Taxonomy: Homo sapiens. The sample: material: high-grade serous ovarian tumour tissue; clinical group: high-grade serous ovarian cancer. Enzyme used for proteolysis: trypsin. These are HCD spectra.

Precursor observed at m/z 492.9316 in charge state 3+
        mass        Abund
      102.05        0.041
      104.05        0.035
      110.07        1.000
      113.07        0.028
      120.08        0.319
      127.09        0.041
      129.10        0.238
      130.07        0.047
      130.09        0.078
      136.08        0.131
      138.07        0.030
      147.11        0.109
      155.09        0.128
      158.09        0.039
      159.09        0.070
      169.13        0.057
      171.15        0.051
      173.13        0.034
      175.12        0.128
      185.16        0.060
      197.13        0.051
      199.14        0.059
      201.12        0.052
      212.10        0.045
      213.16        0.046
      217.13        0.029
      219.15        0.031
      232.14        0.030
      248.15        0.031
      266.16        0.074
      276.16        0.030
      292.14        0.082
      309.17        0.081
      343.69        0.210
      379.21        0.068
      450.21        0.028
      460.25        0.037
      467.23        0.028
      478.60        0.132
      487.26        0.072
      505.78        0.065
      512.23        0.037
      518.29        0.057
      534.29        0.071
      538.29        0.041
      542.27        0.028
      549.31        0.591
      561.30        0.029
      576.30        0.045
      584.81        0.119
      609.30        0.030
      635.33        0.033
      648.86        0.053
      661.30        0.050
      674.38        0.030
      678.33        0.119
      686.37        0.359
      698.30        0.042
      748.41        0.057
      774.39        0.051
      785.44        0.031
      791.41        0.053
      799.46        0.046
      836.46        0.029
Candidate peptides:
- (+43.01)-HKTGPNLHGLFGR - 99%
PTMs: carbamylation on the N-terminus; Calculated monoisotopic mass: 1475.7746 Da; Explained intensity: 63%; Species: Homo sapiens; Stretches of unproven order: P5-N6, G9-L10
Assignments: 175.12 is y1; 232.14 is y2; 379.21 is y3; 549.31 is y5; 686.37 is y6; 343.69 is y6++; 799.46 is y7; 505.78 is y9++; 534.29 is y10++; 584.81 is y11++; 648.86 is y12++; 309.17 is b2; 467.23 is b4; 678.33 is b6; 791.41 is b7; 158.09 is y1-NH3; 576.30 is y11-NH3++; 292.14 is b2-NH3; 450.21 is b4-NH3; 661.30 is b6-NH3; 774.39 is b7-NH3; 487.26 is precursor-NH3+++; 212.10 is internal PN; 110.07 is immonium H; 120.08 is immonium F